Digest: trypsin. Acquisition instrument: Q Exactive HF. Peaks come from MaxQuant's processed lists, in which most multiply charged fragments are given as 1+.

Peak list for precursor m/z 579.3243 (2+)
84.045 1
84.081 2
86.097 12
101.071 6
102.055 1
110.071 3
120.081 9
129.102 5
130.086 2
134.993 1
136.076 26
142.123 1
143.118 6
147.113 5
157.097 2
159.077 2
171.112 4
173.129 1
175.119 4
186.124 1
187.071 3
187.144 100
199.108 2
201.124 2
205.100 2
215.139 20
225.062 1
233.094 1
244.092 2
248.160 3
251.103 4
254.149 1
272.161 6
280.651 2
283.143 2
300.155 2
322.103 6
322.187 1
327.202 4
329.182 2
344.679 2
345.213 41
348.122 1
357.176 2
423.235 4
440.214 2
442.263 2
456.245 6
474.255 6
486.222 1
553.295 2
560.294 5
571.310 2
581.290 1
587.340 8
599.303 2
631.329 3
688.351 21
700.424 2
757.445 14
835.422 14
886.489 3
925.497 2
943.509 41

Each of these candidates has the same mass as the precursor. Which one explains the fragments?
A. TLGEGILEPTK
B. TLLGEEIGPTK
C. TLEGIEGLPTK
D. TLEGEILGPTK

It is A, TLGEGILEPTK. b and y ions matched: 12 for A, 5 for B, 6 for C and 6 for D.

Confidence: firm
Assignments: 187.144 (a2) | 943.509 (y9) | 345.213 (y3) | 215.139 (b2) | 757.445 (y7) | 86.097 (Imm-L/I) | 587.340 (y5) | 456.245 (y4-H2O) | 272.161 (b3) | 474.255 (y4) | 143.118 (internal-LG-CO) | 147.113 (y1) | 129.102 (y1-H2O) | 327.202 (y3-H2O) | 171.112 (internal-LG) | 187.071 (internal-GE) | 886.489 (y8) | 248.160 (y2) | 244.092 (internal-GEG) | 199.108 (internal-PT) | 357.176 (internal-LGEG) | 84.081 (Imm-K-NH3) | 571.310 (b6) | 130.086 (y1-NH3) | 553.295 (b6-H2O) | 300.155 (internal-LGE) | 700.424 (y6) | 925.497 (y9-H2O) | 440.214 (b5-H2O) | 159.077 (internal-GE-CO) | 102.055 (Imm-E) | 84.045 (Imm-E-H2O) | 254.149 (b3-H2O)